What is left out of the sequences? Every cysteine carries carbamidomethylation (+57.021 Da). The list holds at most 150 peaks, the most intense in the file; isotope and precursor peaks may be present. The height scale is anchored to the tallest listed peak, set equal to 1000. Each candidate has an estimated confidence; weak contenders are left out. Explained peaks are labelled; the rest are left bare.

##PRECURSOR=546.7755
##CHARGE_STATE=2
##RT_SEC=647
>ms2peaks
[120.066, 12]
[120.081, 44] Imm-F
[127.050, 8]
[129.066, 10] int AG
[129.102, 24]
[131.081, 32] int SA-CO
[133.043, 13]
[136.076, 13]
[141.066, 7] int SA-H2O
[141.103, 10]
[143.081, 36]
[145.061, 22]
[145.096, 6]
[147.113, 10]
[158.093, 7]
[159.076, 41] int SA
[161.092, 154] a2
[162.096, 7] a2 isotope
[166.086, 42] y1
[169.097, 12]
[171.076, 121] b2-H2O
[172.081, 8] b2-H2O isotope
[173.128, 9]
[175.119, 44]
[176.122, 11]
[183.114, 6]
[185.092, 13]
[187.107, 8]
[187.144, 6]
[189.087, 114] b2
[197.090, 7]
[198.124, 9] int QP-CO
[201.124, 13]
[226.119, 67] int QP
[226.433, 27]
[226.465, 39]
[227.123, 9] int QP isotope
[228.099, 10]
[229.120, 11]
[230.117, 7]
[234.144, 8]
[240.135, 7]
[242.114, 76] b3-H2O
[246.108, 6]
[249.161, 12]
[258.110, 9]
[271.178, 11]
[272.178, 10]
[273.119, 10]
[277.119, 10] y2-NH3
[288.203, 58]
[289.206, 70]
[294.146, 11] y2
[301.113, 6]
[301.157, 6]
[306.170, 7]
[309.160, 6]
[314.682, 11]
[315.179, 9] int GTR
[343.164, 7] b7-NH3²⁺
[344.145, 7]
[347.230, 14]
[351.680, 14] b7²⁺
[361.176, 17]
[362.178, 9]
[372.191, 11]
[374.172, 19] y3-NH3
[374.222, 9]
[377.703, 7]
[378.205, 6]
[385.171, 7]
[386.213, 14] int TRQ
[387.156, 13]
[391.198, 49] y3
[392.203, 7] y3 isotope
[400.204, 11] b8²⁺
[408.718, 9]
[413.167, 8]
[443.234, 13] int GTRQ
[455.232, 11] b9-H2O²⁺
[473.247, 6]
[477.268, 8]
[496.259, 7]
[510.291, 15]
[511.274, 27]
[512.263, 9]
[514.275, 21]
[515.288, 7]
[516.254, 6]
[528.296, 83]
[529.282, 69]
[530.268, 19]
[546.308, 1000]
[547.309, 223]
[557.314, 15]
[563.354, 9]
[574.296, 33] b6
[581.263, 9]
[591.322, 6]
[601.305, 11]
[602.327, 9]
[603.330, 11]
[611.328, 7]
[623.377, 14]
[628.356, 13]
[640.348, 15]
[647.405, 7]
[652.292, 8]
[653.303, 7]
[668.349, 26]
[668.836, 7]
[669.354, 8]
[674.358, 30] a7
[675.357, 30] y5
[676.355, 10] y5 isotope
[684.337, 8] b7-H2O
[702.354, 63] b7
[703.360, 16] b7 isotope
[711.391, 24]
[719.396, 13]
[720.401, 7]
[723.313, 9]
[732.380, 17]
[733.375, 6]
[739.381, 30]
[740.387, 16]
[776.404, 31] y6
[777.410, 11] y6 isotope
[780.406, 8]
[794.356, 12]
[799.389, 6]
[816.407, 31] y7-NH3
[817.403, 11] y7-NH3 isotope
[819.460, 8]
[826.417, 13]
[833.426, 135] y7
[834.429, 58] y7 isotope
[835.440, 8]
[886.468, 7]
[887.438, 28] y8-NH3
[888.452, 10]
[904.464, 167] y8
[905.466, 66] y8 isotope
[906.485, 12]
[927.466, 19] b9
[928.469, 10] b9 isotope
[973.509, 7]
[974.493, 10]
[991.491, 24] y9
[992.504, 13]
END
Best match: TSAGTRQPQF
Conf.: 99%
PTMs: none
Molecular formula: C46H73N15O16
Precursor error: +0.4 ppm
Intensity explained: 39%
Cleavages seen: 9 of 9
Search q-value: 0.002

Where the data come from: Sample source (organism): Homo sapiens. Sample conditions: material: decellularized placental extracellular matrix. The enzyme used for digestion was trypsin. Instrument: Orbitrap Exploris 480.